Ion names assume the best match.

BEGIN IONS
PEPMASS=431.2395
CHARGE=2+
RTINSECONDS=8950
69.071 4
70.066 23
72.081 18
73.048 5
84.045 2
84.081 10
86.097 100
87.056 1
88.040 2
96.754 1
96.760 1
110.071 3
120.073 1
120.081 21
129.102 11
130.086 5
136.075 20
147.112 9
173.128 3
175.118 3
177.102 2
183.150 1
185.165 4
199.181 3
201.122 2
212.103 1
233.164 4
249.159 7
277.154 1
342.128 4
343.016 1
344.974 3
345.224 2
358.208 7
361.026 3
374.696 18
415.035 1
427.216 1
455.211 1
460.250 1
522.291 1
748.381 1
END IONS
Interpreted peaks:
- 147.11: y1 +K
- 522.29: y4 +DIF
- 748.38: y6 +PE
- 374.70: y6++
- 455.21: b4
- 129.10: y1-H2O
- 130.09: y1-NH3
- 277.15: y2-NH3
- 183.15: a2
- 427.22: a4
- 342.13: internal-PED
- 70.07: P immonium
- 84.05: E-H2O immonium
- 84.08: K-NH3 immonium
- 86.10: L/I immonium
- 88.04: D immonium
- 120.08: F immonium
Best hit: IPEDIFK
P(correct): 0.80
Competing matches: none found
Neutral mass: 860.464 Da

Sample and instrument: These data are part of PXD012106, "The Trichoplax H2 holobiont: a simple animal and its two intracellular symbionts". Source organism: Trichoplax sp. H2. Recorded for this sample: material: whole animals. Protease used: trypsin. How were the spectra acquired? On Q Exactive, using HCD.